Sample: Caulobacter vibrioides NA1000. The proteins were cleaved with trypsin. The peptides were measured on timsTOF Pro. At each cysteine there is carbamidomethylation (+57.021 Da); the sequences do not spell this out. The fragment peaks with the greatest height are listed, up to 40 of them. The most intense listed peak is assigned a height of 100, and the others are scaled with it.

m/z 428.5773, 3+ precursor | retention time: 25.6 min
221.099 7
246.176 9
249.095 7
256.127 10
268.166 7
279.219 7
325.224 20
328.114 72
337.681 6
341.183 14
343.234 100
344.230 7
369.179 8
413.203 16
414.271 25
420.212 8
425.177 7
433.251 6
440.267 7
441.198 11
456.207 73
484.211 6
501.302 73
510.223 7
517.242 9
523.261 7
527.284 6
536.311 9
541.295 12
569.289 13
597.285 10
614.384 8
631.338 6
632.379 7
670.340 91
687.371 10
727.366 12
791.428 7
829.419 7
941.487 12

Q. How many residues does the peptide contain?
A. Its length is 12 residues.

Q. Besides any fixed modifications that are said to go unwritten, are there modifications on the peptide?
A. No, nothing to report.

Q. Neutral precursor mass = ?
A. 1282.710 Da, i.e. (m/z − 1.00728) × 3.

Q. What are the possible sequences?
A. {"TIKPDDISAPVK": "high, 99%"}

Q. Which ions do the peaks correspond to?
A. 246.176 y2; 256.127 int(SAP); 268.166 int(APV); 325.224 b3-H2O; 328.114 int(PDD); 341.183 int(KPD); 343.234 b3; 414.271 y4; 441.198 int(PDDI); 456.207 int(KPDD); 501.302 y5; 614.384 y6; 670.340 b6; 941.487 b9